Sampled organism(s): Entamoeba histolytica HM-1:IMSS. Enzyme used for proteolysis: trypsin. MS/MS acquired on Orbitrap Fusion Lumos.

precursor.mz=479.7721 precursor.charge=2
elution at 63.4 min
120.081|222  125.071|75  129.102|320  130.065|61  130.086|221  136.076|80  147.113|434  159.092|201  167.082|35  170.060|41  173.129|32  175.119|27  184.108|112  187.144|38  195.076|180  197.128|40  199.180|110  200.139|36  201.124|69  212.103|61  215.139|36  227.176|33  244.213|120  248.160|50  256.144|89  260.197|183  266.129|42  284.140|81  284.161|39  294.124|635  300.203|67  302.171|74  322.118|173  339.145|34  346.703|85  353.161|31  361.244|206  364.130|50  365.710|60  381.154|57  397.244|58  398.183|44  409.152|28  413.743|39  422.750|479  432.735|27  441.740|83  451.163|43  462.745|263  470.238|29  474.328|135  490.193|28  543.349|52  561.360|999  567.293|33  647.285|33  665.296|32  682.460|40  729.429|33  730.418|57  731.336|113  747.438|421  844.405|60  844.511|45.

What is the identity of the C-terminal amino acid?
Residue: lysine (K).

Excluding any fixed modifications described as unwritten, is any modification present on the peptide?
Negative.

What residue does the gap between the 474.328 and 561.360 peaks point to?
Observed difference: 87.032. Matching residue: serine (S). Residue mass: 87.032.

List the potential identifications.
NPWSLTLK [0.99]

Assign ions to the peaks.
129.102 y1-H2O; 130.086 y1-NH3; 147.113 y1; 159.092 immonium W; 173.129 internal SL-CO; 184.108 a2; 187.144 internal LT-CO; 195.076 b2-NH3; 197.128 internal LT-H2O; 201.124 internal SL; 212.103 b2; 215.139 internal LT; 256.144 internal PW-CO; 260.197 y2; 284.140 internal PW; 284.161 internal SLT-H2O; 302.171 internal SLT; 361.244 y3; 365.710 y6-NH3(2+); 381.154 b3-NH3; 398.183 b3; 413.743 y7-H2O(2+); 422.750 y7(2+); 474.328 y4; 543.349 y5-H2O; 561.360 y5; 729.429 y6-H2O; 730.418 y6-NH3; 747.438 y6

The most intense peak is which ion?
The m/z 561.360 peak is y5, meaning the last 5 residues (SLTLK), charge 1+.